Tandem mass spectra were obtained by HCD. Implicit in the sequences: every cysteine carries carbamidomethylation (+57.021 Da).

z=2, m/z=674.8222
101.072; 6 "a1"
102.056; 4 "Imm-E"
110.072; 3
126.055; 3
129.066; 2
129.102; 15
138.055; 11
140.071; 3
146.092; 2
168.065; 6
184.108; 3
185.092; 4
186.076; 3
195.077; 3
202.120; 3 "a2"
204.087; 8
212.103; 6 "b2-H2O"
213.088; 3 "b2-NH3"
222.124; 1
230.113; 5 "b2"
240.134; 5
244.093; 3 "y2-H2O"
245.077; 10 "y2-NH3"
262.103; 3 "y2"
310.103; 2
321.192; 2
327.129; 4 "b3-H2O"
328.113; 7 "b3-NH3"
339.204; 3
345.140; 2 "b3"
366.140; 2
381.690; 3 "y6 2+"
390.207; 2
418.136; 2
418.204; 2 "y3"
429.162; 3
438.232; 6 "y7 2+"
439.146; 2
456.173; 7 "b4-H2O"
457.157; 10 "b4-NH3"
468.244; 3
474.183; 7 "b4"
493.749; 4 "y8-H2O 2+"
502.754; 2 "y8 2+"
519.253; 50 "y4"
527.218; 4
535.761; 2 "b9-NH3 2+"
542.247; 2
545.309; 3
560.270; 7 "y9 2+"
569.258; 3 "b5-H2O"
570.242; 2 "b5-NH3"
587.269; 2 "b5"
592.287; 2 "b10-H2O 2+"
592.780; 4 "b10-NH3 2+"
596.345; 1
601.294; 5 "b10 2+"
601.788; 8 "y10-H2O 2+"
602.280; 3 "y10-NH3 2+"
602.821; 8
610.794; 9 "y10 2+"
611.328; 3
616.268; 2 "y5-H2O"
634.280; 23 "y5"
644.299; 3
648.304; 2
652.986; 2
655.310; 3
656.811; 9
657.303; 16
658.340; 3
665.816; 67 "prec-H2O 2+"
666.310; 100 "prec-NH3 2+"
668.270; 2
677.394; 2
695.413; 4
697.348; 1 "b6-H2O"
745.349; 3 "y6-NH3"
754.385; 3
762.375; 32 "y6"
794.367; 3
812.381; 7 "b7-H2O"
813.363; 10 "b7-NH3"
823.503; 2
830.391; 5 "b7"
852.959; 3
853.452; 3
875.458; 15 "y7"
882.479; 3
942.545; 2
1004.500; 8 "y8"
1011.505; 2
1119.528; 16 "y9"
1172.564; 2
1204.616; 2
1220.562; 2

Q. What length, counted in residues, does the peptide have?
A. Peptide length = 11 residues.

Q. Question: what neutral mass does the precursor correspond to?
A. Applying (m/z − 1.00728) × 2 yields 1347.630 Da.

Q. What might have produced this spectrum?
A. QTDEIKDTRNE (99%)